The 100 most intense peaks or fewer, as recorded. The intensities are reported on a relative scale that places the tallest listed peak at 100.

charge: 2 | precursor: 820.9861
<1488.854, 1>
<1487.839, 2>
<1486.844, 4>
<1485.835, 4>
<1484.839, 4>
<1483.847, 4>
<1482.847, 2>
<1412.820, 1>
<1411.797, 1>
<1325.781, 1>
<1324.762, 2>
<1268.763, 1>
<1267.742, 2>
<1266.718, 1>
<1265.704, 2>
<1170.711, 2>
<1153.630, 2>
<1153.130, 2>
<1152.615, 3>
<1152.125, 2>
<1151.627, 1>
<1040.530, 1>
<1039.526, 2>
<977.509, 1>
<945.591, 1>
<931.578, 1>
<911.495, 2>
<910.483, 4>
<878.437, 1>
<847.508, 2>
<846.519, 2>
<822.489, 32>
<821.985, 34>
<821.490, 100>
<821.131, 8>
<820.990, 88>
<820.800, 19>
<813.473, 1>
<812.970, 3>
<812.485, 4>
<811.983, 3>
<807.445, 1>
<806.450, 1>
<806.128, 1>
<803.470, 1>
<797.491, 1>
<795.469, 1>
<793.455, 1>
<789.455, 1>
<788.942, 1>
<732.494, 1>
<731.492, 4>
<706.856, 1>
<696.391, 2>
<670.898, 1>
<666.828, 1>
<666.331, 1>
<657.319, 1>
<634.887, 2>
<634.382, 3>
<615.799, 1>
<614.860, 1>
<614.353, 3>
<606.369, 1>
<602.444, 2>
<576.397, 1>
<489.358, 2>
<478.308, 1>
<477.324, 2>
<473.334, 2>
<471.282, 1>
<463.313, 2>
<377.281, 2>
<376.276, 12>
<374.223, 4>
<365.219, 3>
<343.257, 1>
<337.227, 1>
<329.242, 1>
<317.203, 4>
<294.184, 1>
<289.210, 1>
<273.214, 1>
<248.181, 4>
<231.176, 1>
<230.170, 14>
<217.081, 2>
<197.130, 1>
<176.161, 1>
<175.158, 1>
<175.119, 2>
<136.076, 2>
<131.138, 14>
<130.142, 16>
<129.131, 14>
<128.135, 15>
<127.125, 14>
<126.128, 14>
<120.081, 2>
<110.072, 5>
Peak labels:
- reporter, 126.128
- reporter, 127.125
- reporter, 128.135
- reporter, 129.131
- reporter, 130.142
- reporter, 131.138
- whole tag, 230.170
- whole tag iso1, 231.176
- a1+, 289.210
- b1+, 317.203
- b2+, 374.223
- y1+, 376.276
- y1+ iso1, 377.281
- b3+, 471.282
- y2+, 489.358
- y3+, 602.444
- y9++, 634.382
- y9++ iso1, 634.887
- b5+, 696.391
- y4+, 731.492
- y4+ iso1, 732.494
- b6+, 795.469
- precursor-H2O++, 811.983
- precursor-NH3++, 812.485
- precursor++, 820.990
- precursor++ iso1, 821.490
- precursor++ iso2, 821.985
- precursor++ iso3, 822.489
- y5+, 846.519
- b7+, 910.483
- y6+, 945.591
- b8+, 1039.526
- b8+ iso1, 1040.530
- y8+, 1170.711
- b10+, 1265.704
- b10+ iso1, 1266.718
- y9+, 1267.742
- y10+, 1324.762
Top candidate: (tmt)-SGPPQVDELLK(tmt) (99%)
PTMs: a TMT 6/10/11-plex tag on the N-terminus and a TMT 6/10/11-plex tag on K11 | Calculated monoisotopic mass: 1639.9551 Da | Precursor error: +1.6 ppm | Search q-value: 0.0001 | Taxon: Rattus norvegicus | Residues whose order the peaks leave open: P4-Q5

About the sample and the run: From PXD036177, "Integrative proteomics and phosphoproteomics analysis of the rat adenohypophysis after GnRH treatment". Species of origin: Rattus norvegicus. Protease: trypsin. Which instrument and fragmentation? Q Exactive HF and HCD.